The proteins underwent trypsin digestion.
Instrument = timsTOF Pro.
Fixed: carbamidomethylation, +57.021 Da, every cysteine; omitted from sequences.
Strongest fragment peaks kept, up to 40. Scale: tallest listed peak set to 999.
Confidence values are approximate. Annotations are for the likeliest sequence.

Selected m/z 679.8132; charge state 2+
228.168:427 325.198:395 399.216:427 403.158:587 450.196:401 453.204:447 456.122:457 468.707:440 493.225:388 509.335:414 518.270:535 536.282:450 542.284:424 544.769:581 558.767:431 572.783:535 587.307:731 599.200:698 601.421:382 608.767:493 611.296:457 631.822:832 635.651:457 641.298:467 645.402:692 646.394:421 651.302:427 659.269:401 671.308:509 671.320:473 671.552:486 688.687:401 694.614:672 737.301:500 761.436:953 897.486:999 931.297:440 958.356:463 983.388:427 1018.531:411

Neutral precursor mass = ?
With 1.00728 as the proton mass, (m/z − 1.00728) × 2 = 1357.612 Da.

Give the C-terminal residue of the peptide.
R (arginine).

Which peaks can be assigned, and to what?
453.204: internal-SHDL, 536.282: y9++, 599.200: b6+, 645.402: y5+, 651.302: y11++, 671.308: parent-NH3++, 897.486: y7+, 958.356: b9+

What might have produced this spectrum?
GDDSSHDLMLLR (firm)

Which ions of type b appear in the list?
b6 and b9.